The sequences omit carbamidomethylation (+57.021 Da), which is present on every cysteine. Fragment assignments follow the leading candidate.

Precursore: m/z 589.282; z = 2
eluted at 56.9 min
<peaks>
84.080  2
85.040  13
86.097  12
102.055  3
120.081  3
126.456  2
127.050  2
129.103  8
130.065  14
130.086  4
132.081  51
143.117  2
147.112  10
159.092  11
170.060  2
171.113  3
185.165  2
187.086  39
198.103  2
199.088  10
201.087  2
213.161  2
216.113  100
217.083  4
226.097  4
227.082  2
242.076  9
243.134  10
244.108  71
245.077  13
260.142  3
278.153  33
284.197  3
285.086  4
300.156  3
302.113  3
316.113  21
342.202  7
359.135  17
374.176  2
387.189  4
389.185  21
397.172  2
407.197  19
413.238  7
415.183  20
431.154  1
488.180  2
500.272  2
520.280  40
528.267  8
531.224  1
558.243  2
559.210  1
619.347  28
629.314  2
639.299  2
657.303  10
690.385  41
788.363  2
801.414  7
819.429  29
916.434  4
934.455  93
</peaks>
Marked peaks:
mz,ion
147.112,y1 +K
278.153,y2 +M
407.197,y3 +E
520.280,y4 +L
619.347,y5 +V
690.385,y6 +A
819.429,y7 +E
934.455,y8 +D
244.108,b2 +GW
359.135,b3 +D
488.180,b4 +E
559.210,b5 +A
129.103,y1-H2O
130.086,y1-NH3
260.142,y2-H2O
389.185,y3-H2O
801.414,y7-H2O
916.434,y8-H2O
226.097,b2-H2O
216.113,a2
143.117,internal AV-CO
171.113,internal AV
185.165,internal VL-CO
201.087,internal EA
213.161,internal VL
217.083,internal DE-CO
243.134,internal LE
245.077,internal DE
284.197,internal AVL
300.156,internal EAV
302.113,internal WD
316.113,internal DEA
342.202,internal VLE
374.176,internal LEM
413.238,internal EAVL
415.183,internal DEAV
431.154,internal WDE
84.080,imm(K-NH3)
86.097,imm(L/I)
102.055,imm(E)
159.092,imm(W)
Top hit: GWDEAVLEMK 99%
Elemental formula: C52H80N12O17S
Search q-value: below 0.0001
Protein match: peptidylprolyl isomerase (SMACR_12794, A0A8S9A3Q0)
Protein positions: 64-73
Species: Sordaria macrospora

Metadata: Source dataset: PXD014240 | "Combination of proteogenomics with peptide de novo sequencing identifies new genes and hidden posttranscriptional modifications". Sample species: Sordaria macrospora. The sample: strain: R19027 (wild type); genotype: wild type; genome: PRJNA391581; material: mycelium; time: 7 days; medium: BMM liquid medium; method: trypsin digestion, pH 8. The proteins underwent trypsin digestion.